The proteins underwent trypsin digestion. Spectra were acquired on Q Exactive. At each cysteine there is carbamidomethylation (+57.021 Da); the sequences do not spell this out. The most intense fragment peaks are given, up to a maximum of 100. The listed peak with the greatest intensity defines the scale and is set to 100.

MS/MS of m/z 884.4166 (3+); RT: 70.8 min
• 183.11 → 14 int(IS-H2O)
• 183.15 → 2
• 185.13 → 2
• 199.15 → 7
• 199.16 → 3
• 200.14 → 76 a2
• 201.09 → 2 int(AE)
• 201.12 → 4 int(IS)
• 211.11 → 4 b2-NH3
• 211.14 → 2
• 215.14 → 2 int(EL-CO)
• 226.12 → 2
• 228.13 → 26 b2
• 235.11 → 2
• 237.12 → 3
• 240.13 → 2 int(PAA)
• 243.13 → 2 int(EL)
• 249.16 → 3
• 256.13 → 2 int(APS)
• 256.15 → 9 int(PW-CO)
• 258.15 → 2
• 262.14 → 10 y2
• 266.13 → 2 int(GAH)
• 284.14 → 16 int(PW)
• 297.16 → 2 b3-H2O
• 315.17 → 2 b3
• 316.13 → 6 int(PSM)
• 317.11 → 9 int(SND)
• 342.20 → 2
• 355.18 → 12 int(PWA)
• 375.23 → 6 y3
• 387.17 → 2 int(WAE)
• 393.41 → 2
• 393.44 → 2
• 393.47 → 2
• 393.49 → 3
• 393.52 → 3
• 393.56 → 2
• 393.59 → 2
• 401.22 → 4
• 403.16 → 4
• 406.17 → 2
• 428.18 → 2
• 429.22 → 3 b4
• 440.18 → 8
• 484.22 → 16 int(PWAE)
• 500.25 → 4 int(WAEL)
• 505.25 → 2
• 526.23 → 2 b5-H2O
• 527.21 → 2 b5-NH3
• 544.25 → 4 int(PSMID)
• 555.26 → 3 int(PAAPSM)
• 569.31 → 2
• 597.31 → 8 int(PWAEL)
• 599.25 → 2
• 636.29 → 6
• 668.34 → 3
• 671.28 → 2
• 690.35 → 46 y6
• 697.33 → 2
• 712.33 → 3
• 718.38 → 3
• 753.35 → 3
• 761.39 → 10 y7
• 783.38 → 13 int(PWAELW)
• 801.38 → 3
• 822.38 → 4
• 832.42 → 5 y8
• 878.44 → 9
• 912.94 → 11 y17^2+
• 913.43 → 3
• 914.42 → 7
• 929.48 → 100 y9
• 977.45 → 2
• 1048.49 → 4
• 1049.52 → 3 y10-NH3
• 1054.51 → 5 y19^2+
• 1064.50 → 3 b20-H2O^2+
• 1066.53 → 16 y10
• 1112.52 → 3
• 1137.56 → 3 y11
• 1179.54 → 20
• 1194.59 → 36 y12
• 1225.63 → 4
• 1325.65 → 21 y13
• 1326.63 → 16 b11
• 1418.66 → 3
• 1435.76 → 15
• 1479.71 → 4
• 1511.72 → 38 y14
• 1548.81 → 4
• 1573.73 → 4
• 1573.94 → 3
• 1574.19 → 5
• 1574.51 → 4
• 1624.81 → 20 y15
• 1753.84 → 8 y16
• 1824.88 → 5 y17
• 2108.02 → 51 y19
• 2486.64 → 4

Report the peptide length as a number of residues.
Residues: 24.

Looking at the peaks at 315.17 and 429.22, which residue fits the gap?
The residue mass of asparagine (N) is 114.04, which matches the gap of 114.05.

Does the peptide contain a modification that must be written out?
No.

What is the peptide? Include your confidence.
* NISNDPWAELWMGAHPAAPSMIDK (confident)

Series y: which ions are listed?
y2, y3, y6, y7, y8, y9, y10, y11, y12, y13, y14, y15, y16, y17 and y19.